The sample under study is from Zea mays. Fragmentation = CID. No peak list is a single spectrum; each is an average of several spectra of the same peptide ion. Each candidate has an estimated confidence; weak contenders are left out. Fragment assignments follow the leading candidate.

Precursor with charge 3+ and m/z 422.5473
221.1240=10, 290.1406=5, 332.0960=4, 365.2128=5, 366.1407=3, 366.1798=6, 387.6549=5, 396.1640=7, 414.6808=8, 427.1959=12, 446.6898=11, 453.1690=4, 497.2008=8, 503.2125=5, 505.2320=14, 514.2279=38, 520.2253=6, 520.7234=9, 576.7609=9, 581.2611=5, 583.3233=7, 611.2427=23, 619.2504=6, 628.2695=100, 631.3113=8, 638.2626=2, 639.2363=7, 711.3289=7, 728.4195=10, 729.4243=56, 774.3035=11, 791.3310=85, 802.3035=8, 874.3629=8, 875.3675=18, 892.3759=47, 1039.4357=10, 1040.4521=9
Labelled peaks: 290.1406 y_2 +DR; 427.1959 y_3 +H; 514.2279 y_4 +S; 628.2695 y_5 +N; 791.3310 y_6 +Y; 396.1640 y_6²⁺; 892.3759 y_7 +T; 446.6898 y_7²⁺; 1039.4357 y_8 +F; 520.2253 y_8²⁺; 576.7609 y_9²⁺ +I; 497.2008 y_4-NH3; 611.2427 y_5-NH3; 774.3035 y_6-NH3; 387.6549 y_6-NH3²⁺; 874.3629 y_7-H2O; 1040.4521 y_8+i
Proposed peptides: {"IIFTYNSHDR": "99%"}
PTMs: none
Formula: C57H84N16O17
Intensity explained: 66%